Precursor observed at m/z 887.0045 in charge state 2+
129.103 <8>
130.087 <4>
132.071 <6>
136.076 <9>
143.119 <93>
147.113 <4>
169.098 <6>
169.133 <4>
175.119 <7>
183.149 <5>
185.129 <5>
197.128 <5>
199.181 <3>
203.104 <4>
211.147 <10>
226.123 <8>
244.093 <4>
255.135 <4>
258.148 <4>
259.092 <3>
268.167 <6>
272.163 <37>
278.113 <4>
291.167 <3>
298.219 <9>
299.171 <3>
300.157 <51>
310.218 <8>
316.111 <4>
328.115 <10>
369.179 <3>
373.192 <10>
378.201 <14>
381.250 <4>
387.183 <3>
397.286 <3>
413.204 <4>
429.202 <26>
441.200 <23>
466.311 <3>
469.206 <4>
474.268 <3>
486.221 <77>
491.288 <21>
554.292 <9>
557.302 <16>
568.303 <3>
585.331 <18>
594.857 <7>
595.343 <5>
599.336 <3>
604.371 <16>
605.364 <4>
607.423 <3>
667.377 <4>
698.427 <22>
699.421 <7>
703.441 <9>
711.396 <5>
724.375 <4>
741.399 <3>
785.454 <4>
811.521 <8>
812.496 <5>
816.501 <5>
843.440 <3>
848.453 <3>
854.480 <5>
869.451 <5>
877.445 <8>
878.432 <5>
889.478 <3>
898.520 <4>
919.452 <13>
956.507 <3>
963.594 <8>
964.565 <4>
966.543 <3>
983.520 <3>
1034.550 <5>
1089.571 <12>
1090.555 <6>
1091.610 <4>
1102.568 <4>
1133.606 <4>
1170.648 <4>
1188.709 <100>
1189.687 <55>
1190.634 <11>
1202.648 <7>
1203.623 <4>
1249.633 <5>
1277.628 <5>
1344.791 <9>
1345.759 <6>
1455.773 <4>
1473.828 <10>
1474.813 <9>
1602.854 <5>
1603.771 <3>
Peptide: [Carbamidomethyl]-IEEGVPQFLVLISSGK, probability 75%
Measured neutral mass: 1771.994 Da
Labelled peaks: 129.103 = y1-H2O, 130.087 = y1-NH3, 143.119 = a1, 147.113 = y1, 169.133 = internal-VP-CO, 197.128 = internal-VP, 259.092 = internal-EE, 272.163 = a2, 291.167 = y3, 300.157 = b2, 373.192 = internal-PQF, 378.201 = y4, 429.202 = b3, 486.221 = b4, 491.288 = y5, 594.857 = y11²⁺, 604.371 = y6, 698.427 = internal-PQFLVL, 703.441 = y7, 963.594 = y9, 1188.709 = y11, 1344.791 = y13, 1473.828 = y14

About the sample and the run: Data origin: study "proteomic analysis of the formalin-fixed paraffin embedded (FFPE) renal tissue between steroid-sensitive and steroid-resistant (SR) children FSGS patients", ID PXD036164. The sample was taken from Homo sapiens. Recorded for this sample: material: kidney biopsy, formalin-fixed paraffin-embedded; clinical group: focal segmental glomerulosclerosis (children). The digestion used trypsin. Note that the data were acquired on Q Exactive HF with HCD fragmentation.